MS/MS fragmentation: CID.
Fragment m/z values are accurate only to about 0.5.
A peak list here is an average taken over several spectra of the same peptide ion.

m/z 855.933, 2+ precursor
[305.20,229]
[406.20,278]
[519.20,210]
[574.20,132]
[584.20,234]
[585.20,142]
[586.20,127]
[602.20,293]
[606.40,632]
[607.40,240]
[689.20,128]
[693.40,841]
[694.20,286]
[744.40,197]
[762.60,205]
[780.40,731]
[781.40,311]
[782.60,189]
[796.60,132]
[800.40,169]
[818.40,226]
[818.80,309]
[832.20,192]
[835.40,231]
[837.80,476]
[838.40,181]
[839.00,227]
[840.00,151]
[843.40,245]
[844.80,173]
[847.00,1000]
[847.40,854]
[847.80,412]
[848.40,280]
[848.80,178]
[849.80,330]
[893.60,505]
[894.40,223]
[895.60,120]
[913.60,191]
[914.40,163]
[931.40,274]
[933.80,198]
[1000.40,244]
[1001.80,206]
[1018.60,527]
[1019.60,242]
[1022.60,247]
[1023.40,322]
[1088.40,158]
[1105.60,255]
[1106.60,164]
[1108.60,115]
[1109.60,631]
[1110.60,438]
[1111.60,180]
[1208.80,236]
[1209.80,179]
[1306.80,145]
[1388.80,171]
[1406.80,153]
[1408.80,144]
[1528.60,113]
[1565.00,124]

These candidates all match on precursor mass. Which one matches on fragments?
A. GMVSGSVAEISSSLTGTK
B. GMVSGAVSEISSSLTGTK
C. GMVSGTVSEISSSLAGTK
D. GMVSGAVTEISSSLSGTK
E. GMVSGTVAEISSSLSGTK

Answer: B

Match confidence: 99%
Fragment ions: precursor-H2O++ at 847.00; y7 at 693.40; y8 at 780.40; y6 at 606.40; y11 at 1109.60; b11 at 1018.60; y9 at 893.60; y11 M+1 at 1110.60; y8 M+1 at 781.40; b7 at 602.20; y4 at 406.20; b10 at 931.40; b12 at 1105.60; y10 at 1022.60; b11-H2O at 1000.40; b11 M+1 at 1019.60; y6 M+1 at 607.40; y12 at 1208.80; b7-H2O at 584.20; y3 at 305.20; b9 at 818.40; y9 M+1 at 894.40; y5 at 519.20; b10-H2O at 913.60; y12 M+1 at 1209.80; b15-H2O at 1388.80; b9-H2O at 800.40; b12 M+1 at 1106.60; b15 at 1406.80; a7 at 574.20; b8 at 689.20